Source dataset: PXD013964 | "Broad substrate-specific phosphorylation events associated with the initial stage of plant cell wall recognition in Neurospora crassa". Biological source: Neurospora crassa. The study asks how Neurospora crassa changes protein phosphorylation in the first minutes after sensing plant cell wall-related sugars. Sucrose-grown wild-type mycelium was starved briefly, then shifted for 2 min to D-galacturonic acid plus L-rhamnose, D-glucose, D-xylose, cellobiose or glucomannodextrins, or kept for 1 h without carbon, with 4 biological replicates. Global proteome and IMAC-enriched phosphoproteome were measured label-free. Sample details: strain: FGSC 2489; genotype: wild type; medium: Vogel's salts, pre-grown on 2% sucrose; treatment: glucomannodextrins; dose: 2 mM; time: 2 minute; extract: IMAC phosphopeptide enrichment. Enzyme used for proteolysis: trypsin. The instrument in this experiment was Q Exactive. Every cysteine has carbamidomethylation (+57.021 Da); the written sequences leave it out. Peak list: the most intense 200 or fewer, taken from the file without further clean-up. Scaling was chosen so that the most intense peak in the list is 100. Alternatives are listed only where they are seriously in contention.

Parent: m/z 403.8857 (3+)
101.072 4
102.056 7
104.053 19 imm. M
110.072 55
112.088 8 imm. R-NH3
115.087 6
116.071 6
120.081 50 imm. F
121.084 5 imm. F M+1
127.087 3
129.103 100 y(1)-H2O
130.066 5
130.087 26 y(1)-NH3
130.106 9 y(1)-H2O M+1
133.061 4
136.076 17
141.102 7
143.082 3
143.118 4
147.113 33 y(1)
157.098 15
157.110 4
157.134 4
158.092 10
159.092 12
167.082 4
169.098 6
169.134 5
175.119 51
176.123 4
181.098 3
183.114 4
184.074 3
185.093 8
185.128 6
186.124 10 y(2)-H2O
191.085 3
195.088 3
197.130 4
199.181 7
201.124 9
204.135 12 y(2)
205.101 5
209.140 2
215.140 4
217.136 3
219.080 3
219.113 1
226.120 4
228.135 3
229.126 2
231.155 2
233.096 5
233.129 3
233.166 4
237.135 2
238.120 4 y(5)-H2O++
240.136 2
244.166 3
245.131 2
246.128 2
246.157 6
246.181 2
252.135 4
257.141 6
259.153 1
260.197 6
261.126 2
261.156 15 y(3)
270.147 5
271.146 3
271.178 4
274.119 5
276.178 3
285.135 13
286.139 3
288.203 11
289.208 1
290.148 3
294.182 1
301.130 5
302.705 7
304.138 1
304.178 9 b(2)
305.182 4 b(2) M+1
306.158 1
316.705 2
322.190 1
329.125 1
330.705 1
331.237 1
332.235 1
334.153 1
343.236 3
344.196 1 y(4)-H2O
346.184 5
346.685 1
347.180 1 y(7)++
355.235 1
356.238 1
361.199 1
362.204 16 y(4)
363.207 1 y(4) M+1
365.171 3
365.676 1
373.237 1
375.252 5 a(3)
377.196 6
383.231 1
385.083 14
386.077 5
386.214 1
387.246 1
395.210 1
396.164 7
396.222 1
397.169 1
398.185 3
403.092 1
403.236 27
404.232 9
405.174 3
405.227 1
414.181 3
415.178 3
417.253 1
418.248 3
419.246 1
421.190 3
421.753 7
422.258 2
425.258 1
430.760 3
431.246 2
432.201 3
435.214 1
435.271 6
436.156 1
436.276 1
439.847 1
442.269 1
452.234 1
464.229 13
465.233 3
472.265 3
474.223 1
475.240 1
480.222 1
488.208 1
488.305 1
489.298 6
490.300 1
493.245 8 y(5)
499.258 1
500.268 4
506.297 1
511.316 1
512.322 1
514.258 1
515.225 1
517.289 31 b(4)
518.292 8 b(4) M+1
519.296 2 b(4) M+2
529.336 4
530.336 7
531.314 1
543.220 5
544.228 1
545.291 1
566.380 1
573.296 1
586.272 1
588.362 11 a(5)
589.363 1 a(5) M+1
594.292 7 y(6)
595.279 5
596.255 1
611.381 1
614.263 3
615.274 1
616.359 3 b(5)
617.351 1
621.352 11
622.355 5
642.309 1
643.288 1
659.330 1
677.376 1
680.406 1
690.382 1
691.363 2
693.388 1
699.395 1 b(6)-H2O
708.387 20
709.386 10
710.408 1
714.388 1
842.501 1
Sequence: RFVNVTMTGGK, 99%
PTMs: none | Calculated mass: 1208.6336 Da | Error: +1.4 ppm | Explained intensity: 36% | Cleavages seen: 8 of 10 | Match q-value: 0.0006 | Residues whose order the peaks leave open: R1-F2, V3-N4